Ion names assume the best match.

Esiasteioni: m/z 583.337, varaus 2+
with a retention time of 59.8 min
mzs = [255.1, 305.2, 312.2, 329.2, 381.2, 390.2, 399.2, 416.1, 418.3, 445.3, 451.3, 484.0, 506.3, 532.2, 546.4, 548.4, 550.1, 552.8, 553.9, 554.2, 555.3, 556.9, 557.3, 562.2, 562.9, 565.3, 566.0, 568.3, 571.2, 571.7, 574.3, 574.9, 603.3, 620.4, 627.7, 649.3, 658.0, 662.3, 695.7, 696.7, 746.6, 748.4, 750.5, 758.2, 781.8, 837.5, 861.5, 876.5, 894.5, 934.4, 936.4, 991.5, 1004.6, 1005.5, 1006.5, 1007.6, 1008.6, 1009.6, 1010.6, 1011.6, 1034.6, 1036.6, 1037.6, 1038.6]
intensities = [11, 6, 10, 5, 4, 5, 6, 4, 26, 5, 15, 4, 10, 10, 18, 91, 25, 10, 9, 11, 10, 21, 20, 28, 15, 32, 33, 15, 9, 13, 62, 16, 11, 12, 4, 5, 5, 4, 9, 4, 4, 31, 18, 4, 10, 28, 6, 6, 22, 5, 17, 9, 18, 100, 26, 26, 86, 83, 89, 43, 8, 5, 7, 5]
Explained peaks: 329.2 -> y3 +GPR | 416.1 -> y4 +S | 620.4 -> y6 +GF | 748.4 -> y7 +Q | 418.3 -> b1 +[+304.2071]-L | 546.4 -> b2 +Q | 750.5 -> b4 +GF | 837.5 -> b5 +S | 894.5 -> b6 +G | 991.5 -> b7 +P | 255.1 -> y2-NH3 | 312.2 -> y3-NH3 | 399.2 -> y4-NH3 | 876.5 -> b6-H2O | 390.2 -> a1 | 603.3 -> b3 or y6-NH3 | 574.3 -> parent-H2O^2
Proposed sequence: [+304.2071]-LQGFSGPR
How sure: 0.99
Modified residues: a TMTpro tag on the N-terminus; Elemental formula: C46[13C]7H85N13[15N]2O14; Calculated monoisotopic mass: 1164.6576 Da; Explained intensity: 22%; Cleavages seen: 6 of 7; Source protein: Uncharacterized protein (KY5_0894c, A0A291Q2S6); Taxon: Streptomyces formicae; Observed mass: 1164.659 Da; Order not shown by the fragments: G3-F4

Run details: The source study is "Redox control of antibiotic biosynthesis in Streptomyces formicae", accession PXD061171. The sample is from Streptomyces formicae. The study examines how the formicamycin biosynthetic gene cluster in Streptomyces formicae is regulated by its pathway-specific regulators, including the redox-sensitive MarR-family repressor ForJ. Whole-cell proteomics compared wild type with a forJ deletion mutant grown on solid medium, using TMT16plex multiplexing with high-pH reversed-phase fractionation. The proteins underwent trypsin digestion. Data were collected with CID fragmentation on Orbitrap Eclipse. Fragment m/z values are accurate only to about 0.5.